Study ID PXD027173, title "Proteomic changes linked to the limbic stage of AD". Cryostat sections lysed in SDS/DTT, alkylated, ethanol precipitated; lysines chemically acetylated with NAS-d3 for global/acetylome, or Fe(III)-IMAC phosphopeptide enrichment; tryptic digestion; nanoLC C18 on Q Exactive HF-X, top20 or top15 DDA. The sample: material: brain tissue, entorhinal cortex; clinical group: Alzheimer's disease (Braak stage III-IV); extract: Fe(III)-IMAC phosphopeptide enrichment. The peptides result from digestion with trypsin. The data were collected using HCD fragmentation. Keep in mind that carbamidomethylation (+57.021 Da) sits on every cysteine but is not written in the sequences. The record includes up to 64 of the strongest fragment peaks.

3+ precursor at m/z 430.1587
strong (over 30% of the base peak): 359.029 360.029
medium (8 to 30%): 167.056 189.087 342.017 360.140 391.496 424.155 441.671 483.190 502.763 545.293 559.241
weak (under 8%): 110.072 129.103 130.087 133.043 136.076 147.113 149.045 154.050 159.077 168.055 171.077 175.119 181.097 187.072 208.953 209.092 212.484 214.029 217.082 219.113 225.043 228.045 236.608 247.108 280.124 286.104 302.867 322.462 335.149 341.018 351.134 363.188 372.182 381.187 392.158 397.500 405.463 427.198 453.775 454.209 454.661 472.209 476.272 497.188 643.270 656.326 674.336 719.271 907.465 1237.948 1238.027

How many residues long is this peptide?
Residues: 9.

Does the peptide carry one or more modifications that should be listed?
Yep: phosphorylation on T3.

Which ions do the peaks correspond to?
175.119: y1 +R; 335.149: y2 +C; 472.209: y3 +H; 236.608: y3²⁺; 559.241: y4 +S; 280.124: y4²⁺; 719.271: y5 +C; 360.140: y5²⁺; 441.671: y6²⁺ +Y; 351.134: y5-H2O²⁺; 483.190: y7-H3PO4²⁺; 209.092: b2-NH3; 397.500: precursor-H3PO4³⁺; 424.155: precursor-H2O³⁺; 110.072: imm. H; 133.043: imm. C(cam); 136.076: imm. Y

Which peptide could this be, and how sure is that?
QPT(+79.97)YCSHCR (confidence 0.99)

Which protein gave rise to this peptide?
Protein kinase C epsilon type (PRKCE, Q02156), residues 179 to 187; number of other genes with the same peptide: 1.

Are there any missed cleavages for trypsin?
None were missed.